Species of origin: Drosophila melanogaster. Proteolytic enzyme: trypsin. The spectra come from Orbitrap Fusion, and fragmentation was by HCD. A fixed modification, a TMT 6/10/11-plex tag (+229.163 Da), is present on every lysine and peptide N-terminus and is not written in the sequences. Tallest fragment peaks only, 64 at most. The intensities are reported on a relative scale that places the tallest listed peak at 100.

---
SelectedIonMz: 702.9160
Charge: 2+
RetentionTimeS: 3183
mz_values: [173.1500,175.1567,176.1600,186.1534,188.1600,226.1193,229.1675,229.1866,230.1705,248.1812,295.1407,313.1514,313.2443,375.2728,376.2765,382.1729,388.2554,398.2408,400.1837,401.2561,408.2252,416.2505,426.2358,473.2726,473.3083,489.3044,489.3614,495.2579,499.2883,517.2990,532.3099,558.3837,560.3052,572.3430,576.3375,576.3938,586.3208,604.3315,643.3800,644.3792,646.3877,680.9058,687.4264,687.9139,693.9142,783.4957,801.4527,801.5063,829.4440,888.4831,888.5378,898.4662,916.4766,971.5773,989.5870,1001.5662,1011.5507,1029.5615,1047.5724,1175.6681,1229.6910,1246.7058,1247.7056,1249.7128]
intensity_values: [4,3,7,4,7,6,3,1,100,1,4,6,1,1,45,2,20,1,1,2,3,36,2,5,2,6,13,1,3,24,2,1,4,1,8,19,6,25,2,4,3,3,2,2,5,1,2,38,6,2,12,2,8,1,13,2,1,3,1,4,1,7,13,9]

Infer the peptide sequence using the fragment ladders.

The precursor has m/z 702.9160 and charge 2+, which gives a neutral mass of 1403.817 Da.

Beginning at water plus a proton (19.018), read the y ions from the C-terminus:
y1 376.2765: +357.2587 = K(+229.16)
y2 489.3614: +113.0849 = L/I
y3 576.3938: +87.0324 = S
y5 801.5063: +225.1125 = possibly P + Q (order not shown)
y6 888.5378: +87.0315 = S
y7 989.5870: +101.0492 = T
From the final y ion to the whole peptide (MH+): 415.24 = W with the terminal +229.16

The b ions, taken from the N-terminus, build up from a proton (1.007):
b1 416.2505: +415.2432 = W with the terminal +229.16
b2 517.2990: +101.0485 = T
b3 604.3315: +87.0325 = S
b5 829.4440: +225.1125 = possibly P + Q (order not shown)
b6 916.4766: +87.0326 = S
b7 1029.5615: +113.0849 = L/I
From the last b ion to the whole peptide (MH+, less water): 357.25 = K(+229.16)

The steps fix WTS<225.1125>SLK, where a mass stands for residues that they leave open. Each L may be isoleucine.

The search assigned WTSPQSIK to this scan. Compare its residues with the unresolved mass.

PQ accounts for the 225.1125 gap (calc. 225.111).
Peptide mass: 1403.818 Da (calculated).

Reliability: 0.99
Ions assigned: internal PQ = 226.1193; intact tag = 230.1705; internal SPQ-H2O = 295.1407; internal SPQ = 313.1514; y1 = 376.2765; a1 = 388.2554; internal SPQS = 400.1837; y5(2+) = 401.2561; b1 = 416.2505; internal PQSI = 426.2358; a2 = 489.3044; y2 = 489.3614; b2-H2O = 499.2883; b2 = 517.2990; y3-H2O = 558.3837; a3 = 576.3375; y3 = 576.3938; b3-H2O = 586.3208; b3 = 604.3315; y4-NH3 = 687.4264; prec-H2O(2+) = 693.9142; y5-H2O = 783.4957; a5 = 801.4527; y5 = 801.5063; b5 = 829.4440; a6 = 888.4831; y6 = 888.5378; b6-H2O = 898.4662; b6 = 916.4766; y7-H2O = 971.5773; y7 = 989.5870; a7 = 1001.5662; b7-H2O = 1011.5507; b7 = 1029.5615